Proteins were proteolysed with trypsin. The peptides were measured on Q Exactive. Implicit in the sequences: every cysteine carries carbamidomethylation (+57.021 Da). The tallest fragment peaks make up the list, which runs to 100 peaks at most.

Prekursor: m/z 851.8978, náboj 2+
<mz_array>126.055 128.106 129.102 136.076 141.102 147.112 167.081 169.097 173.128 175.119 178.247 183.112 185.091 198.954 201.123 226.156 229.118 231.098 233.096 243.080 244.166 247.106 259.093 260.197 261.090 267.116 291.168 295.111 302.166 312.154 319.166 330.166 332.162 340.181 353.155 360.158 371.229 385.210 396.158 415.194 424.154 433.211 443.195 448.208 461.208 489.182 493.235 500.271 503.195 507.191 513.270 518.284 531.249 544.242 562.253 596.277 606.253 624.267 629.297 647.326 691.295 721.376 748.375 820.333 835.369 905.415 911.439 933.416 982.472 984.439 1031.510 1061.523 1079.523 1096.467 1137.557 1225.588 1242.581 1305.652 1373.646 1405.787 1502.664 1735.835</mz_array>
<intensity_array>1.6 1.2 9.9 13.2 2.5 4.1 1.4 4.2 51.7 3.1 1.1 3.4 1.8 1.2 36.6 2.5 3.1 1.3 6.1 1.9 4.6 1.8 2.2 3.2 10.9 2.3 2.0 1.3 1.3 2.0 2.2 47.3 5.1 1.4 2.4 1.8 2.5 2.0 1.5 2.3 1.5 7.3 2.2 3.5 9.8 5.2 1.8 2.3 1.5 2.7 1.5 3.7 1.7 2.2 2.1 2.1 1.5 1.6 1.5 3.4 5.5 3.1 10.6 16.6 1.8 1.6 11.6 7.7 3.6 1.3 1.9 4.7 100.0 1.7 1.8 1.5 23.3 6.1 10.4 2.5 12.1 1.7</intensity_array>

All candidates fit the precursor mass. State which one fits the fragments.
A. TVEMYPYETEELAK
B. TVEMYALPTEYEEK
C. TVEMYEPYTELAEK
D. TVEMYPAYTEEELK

D
Matches (b and y ions) = 10 for A, 10 for B, 9 for C and 15 for D.

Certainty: 99%
Fragment ions:
  129.102 y1-18
  136.076 Imm-Y
  141.102 internal PA-28
  147.112 y1
  169.097 internal PA
  173.128 a2
  183.112 b2-18
  201.123 b2
  229.118 internal VE
  231.098 internal TE
  233.096 internal EM-28
  243.080 internal EM-18
  259.093 internal EE
  260.197 y2
  261.090 internal EM
  267.116 internal MY-28
  295.111 internal MY
  302.166 a3
  312.154 b3-18
  330.166 b3
  332.162 internal YPA
  360.158 internal VEM
  371.229 y3-18
  424.154 internal EMY
  433.211 a4
  443.195 b4-18
  461.208 b4
  489.182 internal TEEE
  500.271 y4-18
  518.284 y4
  562.253 internal PAYTE
  596.277 a5
  606.253 b5-18
  624.267 b5
  647.326 y5
  691.295 internal PAYTEE
  748.375 y6
  911.439 y7
  982.472 y8
  1061.523 y9-18
  1079.523 y9
  1242.581 y10
  1373.646 y11
  1502.664 y12